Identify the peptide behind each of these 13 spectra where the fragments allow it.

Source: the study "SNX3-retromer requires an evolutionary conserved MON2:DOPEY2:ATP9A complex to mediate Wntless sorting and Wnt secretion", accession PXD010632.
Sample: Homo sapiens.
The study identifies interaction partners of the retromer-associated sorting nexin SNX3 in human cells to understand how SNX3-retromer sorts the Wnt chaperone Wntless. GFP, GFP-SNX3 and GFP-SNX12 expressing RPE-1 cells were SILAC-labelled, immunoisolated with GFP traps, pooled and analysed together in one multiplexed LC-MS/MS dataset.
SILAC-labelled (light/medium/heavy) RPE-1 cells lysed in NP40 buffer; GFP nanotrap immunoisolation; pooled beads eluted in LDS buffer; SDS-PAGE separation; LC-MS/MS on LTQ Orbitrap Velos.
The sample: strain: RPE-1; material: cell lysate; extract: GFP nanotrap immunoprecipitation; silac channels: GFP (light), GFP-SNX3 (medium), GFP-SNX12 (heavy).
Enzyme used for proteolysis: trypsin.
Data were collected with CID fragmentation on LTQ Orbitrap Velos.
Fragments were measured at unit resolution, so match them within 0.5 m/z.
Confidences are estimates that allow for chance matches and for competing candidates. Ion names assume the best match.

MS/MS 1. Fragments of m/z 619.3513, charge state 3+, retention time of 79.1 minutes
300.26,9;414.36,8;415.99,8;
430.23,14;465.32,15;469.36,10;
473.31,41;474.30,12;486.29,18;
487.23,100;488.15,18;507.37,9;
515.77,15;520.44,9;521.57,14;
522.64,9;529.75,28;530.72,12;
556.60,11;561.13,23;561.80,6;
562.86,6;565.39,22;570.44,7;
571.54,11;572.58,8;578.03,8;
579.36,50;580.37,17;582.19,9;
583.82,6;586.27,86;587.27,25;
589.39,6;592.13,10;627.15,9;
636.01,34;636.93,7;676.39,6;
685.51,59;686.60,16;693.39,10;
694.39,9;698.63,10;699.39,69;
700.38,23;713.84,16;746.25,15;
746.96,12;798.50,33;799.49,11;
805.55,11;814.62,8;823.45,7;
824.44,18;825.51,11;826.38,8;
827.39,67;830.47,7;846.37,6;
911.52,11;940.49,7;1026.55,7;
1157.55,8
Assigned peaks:
- 415.99: b7++
- 430.23: y4
- 473.31: b8++
- 487.23: y5
- 488.15: y5 isotope
- 529.75: b9++
- 570.44: b10-H2O++
- 579.36: b10++
- 586.27: y6
- 587.27: y6 isotope
- 636.01: b11++
- 685.51: b12++
- 693.39: b6
- 699.39: y7
- 700.38: y7 isotope
- 713.84: b13++
- 798.50: y8
- 799.49: y8 isotope
- 814.62: y15++
- 827.39: b16-H2O++
- 830.47: b7
- 911.52: y9
- 1026.55: y10
- 1157.55: b10
First choice: LDK(+8.01)SQIHDIVLVGGSTR(+10.01) - 0.99
Cleavages seen: 9 of 16
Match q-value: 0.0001
Observed mass: 1855.032 Da
Order not fixed by the main ion series: L1-D2, K3-I6, G14-R17

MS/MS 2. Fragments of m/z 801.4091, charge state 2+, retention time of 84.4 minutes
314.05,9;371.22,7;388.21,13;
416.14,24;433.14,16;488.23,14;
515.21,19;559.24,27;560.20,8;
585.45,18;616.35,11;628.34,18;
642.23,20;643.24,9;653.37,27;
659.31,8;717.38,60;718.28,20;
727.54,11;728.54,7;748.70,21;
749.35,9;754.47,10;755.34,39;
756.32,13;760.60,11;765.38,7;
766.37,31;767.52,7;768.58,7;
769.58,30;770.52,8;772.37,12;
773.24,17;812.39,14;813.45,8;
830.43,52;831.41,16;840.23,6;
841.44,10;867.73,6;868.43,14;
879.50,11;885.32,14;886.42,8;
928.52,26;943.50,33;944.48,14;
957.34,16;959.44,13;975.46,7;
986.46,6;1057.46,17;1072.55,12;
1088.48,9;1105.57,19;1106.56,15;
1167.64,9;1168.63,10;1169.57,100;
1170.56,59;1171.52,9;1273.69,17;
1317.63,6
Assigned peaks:
- 416.14: b5-NH3
- 433.14: b5
- 488.23: y4
- 585.45: y10++
- 616.35: y5
- 642.23: b7-NH3 or y11++
- 659.31: b7
- 717.38: y6
- 718.28: y6 isotope
- 755.34: b8-NH3
- 756.32: b8-NH3 isotope
- 772.37: b8
- 812.39: y7-H2O
- 813.45: y7-H2O isotope
- 830.43: y7
- 831.41: y7 isotope
- 868.43: b9-NH3
- 885.32: b9
- 886.42: b9 isotope
- 943.50: y8
- 944.48: y8 isotope
- 986.46: b10
- 1072.55: y9
- 1169.57: y10
- 1170.56: y10 isotope
First choice: FGGGNPELLTQM(+15.99)VSK(+8.01) - 0.99
Cleavages seen: 7 of 14
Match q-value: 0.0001
Observed mass: 1600.804 Da
Order not fixed by the main ion series: F1-N5, M12-K15

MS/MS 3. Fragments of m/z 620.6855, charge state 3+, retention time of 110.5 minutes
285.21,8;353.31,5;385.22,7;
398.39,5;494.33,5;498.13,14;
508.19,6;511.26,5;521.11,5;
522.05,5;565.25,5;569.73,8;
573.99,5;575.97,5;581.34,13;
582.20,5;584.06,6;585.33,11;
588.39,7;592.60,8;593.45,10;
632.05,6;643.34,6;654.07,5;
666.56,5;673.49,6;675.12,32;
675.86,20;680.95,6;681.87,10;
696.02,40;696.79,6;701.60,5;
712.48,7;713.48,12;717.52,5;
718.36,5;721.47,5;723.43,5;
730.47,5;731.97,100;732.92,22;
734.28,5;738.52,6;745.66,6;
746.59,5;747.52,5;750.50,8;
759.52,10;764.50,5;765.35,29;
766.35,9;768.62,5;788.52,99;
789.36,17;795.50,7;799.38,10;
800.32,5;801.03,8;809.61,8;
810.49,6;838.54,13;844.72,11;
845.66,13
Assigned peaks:
- 285.21: b3
- 385.22: y3
- 498.13: y4
- 511.26: b5
- 581.34: y9++ or b6-NH3
- 675.12: y11++
- 681.87: b12++
- 731.97: y12++
- 788.52: y13++
- 799.38: y6
- 800.32: y6 isotope
- 838.54: b15++
First choice: GNIIISTPEK(+8.01)WDILSR(+10.01) - 0.99
Cleavages seen: 7 of 15
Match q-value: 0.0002
Observed mass: 1859.035 Da
Order not fixed by the main ion series: G1-I3, S6-K10, W11-D12, L14-S15

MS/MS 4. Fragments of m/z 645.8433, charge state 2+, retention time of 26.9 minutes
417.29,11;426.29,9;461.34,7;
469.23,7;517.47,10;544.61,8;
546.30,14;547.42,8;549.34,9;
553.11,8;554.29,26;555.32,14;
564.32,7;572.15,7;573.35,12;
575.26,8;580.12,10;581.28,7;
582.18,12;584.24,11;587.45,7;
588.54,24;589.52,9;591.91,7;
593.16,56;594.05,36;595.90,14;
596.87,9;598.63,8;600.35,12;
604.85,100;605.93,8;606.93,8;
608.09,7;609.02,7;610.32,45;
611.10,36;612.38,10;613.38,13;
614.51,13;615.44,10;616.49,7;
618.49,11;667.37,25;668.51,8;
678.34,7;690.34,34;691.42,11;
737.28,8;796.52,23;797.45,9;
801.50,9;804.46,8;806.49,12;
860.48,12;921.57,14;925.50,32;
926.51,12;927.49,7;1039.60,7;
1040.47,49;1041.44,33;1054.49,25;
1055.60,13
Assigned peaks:
- 426.29: y3
- 554.29: y4
- 667.37: y5
- 668.51: y5 isotope
- 737.28: b6
- 796.52: y6
- 797.45: y6 isotope
- 925.50: y7
- 926.51: y7 isotope
- 1040.47: y8
- 1041.44: y8 isotope
First choice: NK(+8.01)DEEIQQLR(+10.01) - 0.99
Cleavages seen: 6 of 9
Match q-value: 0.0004
Observed mass: 1289.672 Da
Order not fixed by the main ion series: N1-K2, Q8-R10

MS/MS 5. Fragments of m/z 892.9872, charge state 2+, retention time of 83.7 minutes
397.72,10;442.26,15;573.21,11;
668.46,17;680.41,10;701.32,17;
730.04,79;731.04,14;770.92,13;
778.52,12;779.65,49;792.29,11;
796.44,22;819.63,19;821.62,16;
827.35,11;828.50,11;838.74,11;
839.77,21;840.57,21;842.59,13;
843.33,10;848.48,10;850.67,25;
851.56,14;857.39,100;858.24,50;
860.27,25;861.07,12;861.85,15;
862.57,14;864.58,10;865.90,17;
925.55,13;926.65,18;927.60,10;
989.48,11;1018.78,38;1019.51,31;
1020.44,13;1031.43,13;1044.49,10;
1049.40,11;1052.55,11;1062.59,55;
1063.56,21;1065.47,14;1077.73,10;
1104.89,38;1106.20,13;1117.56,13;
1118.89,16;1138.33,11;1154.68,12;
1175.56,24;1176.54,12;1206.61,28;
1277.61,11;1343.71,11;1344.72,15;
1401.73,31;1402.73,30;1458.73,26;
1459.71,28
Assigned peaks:
- 442.26: y4
- 668.46: y6
- 701.32: y12++
- 730.04: y13++
- 779.65: y14++
- 796.44: y7
- 857.39: y16++
- 925.55: y8
- 989.48: b10
- 1062.59: y9
- 1063.56: y9 isotope
- 1117.56: b11
- 1175.56: y10
- 1176.54: y10 isotope
- 1343.71: b13
- 1401.73: y12
- 1402.73: y12 isotope
- 1458.73: y13
- 1459.71: y13 isotope
First choice: AGVVGPELHEQLLSAEK(+8.01) - 0.99
Cleavages seen: 10 of 16
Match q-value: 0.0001
Observed mass: 1783.960 Da
Order not fixed by the main ion series: G2-V3, P6-E7, S14-K17

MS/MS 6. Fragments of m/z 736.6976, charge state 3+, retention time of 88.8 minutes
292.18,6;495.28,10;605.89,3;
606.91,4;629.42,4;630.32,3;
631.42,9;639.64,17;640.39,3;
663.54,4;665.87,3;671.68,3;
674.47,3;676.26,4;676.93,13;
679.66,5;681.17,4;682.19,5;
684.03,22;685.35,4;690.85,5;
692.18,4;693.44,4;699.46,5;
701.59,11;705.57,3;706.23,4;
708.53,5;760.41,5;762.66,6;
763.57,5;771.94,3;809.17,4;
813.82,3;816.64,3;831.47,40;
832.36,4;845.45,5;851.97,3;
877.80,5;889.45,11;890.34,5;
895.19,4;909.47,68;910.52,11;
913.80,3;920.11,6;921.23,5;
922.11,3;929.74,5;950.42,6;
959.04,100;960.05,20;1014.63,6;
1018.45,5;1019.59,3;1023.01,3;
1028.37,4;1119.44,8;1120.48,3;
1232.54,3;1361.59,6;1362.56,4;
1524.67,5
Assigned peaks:
- 292.18: b2
- 495.28: y3
- 631.42: y4
- 639.64: y15+++
- 684.03: b6
- 760.41: y5
- 831.47: y12++
- 889.45: y6
- 890.34: y6 isotope
- 909.47: y14++
- 959.04: y15++
- 1018.45: y7
- 1019.59: y7 isotope
- 1023.01: y16++
- 1119.44: y8
- 1120.48: y8 isotope
- 1232.54: y9
- 1361.59: y10
- 1362.56: y10 isotope
- 1524.67: y11
First choice: YQVGVHYELTEEEK(+8.01)FYR(+10.01) - 0.99
Cleavages seen: 13 of 16
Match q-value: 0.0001
Observed mass: 2207.071 Da
Order not fixed by the main ion series: G4-V5, F15-R17

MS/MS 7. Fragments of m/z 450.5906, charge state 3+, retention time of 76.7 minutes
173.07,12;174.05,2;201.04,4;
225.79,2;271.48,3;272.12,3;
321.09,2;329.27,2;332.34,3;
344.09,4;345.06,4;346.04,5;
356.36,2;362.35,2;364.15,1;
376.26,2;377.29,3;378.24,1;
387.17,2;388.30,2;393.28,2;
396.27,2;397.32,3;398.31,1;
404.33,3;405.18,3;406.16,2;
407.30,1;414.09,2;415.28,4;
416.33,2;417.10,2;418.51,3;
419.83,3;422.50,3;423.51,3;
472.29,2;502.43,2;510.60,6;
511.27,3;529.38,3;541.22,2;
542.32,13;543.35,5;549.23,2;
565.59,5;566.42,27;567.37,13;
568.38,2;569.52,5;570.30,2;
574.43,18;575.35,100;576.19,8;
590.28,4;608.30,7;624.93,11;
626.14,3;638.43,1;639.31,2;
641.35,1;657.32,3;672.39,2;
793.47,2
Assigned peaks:
- 173.07: a2
- 201.04: b2
- 329.27: y5++
- 397.32: y6++
- 542.32: y4
- 543.35: y4 isotope
- 566.42: y9-H2O++
- 574.43: b10-H2O++
- 575.35: y9++
- 624.93: y10++
- 657.32: y5
First choice: TVENIK(+8.01)DPLFR(+10.01) - 0.99
Cleavages seen: 5 of 10
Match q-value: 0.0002
Observed mass: 1348.750 Da
Order not fixed by the main ion series: E3-I5, P8-R11

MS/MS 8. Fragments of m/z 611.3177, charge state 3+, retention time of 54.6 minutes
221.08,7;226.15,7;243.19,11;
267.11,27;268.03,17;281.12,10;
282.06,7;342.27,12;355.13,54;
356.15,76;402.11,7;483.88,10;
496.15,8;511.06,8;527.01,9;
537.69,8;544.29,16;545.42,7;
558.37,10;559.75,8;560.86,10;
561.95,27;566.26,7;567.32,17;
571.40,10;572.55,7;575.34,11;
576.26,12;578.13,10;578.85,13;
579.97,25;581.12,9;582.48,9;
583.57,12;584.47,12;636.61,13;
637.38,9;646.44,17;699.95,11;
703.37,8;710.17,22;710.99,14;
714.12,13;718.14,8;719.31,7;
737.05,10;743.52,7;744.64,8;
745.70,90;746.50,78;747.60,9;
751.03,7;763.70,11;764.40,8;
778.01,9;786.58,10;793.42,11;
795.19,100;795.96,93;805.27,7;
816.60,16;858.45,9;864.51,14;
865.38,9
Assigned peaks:
- 226.15: b2-NH3
- 243.19: b2
- 342.27: b3
- 544.29: b10++
- 579.97: y10++
- 646.44: y5
- 743.52: a7
- 745.70: y6
- 795.19: y14++
First choice: NQVAM(+15.99)NPTNTVFDAK(+4.03)R(+6.02) - 0.75
Observed mass: 1830.931 Da

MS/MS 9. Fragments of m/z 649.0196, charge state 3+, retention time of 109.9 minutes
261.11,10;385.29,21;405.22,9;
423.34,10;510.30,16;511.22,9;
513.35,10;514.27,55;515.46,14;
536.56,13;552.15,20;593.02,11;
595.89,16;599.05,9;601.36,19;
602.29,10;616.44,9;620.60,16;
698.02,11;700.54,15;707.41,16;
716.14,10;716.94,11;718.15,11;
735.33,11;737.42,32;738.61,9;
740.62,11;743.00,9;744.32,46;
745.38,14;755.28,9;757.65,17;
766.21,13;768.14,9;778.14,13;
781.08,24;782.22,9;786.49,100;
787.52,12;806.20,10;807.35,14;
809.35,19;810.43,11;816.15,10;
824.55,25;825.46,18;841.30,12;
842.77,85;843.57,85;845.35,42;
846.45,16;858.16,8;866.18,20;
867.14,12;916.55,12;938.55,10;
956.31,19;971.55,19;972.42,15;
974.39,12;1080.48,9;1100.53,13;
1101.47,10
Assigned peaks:
- 385.29: y3
- 423.34: y7++
- 510.30: b4
- 514.27: y4
- 515.46: y4 isotope
- 601.36: b11++
- 737.42: b7
- 738.61: b7 isotope
- 744.32: y6
- 745.38: y6 isotope
- 781.08: b14++
- 824.55: b15++ or b8
- 845.35: y7
- 846.45: y7 isotope
- 971.55: b9
- 972.42: b9 isotope
- 974.39: y8
- 1100.53: b10
- 1101.47: b10 isotope
First choice: K(+8.01)LFIGGLSFETTEESLR(+10.01) - 0.99
Cleavages seen: 7 of 16
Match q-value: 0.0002
Observed mass: 1944.037 Da
Order not fixed by the main ion series: K1-I4, G5-L7, S8-F9, T12-E13, S15-R17

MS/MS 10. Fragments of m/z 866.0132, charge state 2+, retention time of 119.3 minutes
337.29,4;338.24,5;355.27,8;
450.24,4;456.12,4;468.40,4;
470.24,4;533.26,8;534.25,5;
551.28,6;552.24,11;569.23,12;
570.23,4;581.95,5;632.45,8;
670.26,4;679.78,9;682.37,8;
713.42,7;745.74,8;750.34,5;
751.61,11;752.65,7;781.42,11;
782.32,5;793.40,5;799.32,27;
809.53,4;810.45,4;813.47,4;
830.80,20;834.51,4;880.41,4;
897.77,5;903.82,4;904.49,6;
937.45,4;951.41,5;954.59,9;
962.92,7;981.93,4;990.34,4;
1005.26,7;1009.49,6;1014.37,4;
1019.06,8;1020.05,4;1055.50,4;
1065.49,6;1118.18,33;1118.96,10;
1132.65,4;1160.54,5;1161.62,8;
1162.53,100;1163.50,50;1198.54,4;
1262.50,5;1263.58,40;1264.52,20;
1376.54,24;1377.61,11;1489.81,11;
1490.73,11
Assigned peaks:
- 338.24: b3-NH3
- 355.27: b3
- 450.24: b4-H2O
- 470.24: y4
- 533.26: y10++
- 552.24: b5-NH3
- 569.23: y5 or b5
- 632.45: y12++
- 679.78: y13-H2O++
- 682.37: y6
- 781.42: y7
- 782.32: y7 isotope
- 834.51: b8-NH3
- 880.41: y8
- 951.41: y9
- 1065.49: y10
- 1162.53: y11
- 1163.50: y11 isotope
- 1263.58: y12
- 1264.52: y12 isotope
- 1376.54: y13
- 1377.61: y13 isotope
- 1489.81: y14
- 1490.73: y14 isotope
First choice: QLLLTPNAVVIVEDAK(+8.01) - 0.99
Cleavages seen: 10 of 15
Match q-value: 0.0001
Observed mass: 1730.012 Da
Order not fixed by the main ion series: Q1-L2, I11-V12, E13-K16

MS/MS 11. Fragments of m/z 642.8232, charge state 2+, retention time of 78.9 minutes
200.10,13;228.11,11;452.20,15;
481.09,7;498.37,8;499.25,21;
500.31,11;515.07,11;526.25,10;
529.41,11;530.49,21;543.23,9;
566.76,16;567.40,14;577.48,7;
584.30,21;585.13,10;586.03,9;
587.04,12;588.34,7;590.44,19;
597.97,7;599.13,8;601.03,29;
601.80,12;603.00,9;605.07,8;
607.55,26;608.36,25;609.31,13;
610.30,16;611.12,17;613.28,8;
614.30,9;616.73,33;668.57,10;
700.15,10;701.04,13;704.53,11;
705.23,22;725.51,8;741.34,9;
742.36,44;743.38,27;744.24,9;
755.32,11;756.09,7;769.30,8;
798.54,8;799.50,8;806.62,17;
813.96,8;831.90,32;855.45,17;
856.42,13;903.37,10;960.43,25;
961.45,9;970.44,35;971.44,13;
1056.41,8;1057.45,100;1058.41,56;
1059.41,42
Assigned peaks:
- 200.10: a2
- 228.11: b2
- 499.25: y4
- 526.25: b5-NH3
- 529.41: y9++
- 543.23: b5
- 610.30: y5-NH3
- 742.36: y6
- 743.38: y6 isotope
- 769.30: b7-NH3
- 855.45: y7
- 970.44: y8
- 971.44: y8 isotope
- 1057.45: y9
- 1058.41: y9 isotope
First choice: NLSDIDQSFNK(+4.03) - 0.99
Cleavages seen: 5 of 10
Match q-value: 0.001
Observed mass: 1283.632 Da
Order not fixed by the main ion series: N1-L2, D6-Q7, S8-K11

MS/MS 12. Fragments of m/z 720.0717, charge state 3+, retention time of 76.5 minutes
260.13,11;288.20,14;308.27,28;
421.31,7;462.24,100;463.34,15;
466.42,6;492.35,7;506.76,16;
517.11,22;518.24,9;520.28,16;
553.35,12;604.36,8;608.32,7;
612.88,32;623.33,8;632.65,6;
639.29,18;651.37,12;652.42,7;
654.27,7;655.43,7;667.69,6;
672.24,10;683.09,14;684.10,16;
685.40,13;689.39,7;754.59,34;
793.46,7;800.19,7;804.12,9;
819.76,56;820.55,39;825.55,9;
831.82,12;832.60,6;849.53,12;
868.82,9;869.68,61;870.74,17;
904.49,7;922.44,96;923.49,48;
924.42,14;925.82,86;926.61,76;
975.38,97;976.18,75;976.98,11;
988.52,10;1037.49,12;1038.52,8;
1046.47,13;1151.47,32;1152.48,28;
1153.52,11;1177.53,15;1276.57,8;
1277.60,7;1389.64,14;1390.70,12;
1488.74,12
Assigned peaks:
- 308.27: b3
- 421.31: b4
- 462.24: y4
- 463.34: y4 isotope
- 492.35: a5
- 520.28: b5
- 623.33: a6
- 632.65: y11++
- 651.37: b6
- 672.24: y6-H2O
- 754.59: y14++
- 793.46: b8
- 819.76: y15++
- 869.68: y16++
- 925.82: y17++
- 975.38: y18++
- 988.52: y9
First choice: AHVIVMAATNR(+6.02)PNSIDPALR(+6.02) - 0.90
Cleavages seen: 9 of 19
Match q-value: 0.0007
Observed mass: 2157.193 Da
Order not fixed by the main ion series: A1-H2, N10-R11, P12-D16, P17-R20

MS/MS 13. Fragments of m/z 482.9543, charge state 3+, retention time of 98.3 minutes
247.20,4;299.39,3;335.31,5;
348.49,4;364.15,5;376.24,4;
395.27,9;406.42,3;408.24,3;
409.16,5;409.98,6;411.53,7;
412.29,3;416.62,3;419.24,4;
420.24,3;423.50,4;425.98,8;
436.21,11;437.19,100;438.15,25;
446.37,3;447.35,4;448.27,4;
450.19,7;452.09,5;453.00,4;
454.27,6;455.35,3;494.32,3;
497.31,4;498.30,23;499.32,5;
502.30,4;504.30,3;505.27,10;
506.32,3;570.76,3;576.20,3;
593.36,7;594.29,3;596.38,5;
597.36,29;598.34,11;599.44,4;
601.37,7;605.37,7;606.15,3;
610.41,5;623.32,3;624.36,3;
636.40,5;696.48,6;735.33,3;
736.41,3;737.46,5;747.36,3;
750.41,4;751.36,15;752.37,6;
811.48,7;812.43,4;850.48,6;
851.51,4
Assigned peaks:
- 335.31: y3
- 498.30: y4
- 499.32: y4 isotope
- 505.27: b5
- 506.32: b5 isotope
- 597.36: y5
- 598.34: y5 isotope
- 636.40: b6
- 696.48: y6
- 751.36: b7
- 752.37: b7 isotope
- 811.48: y7
- 812.43: y7 isotope
- 850.48: b8
- 851.51: b8 isotope
First choice: K(+4.03)TVTAMDVVYALK(+4.03) - 0.99
Cleavages seen: 6 of 12
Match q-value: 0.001
Observed mass: 1445.841 Da
Order not fixed by the main ion series: K1-A5, A11-K13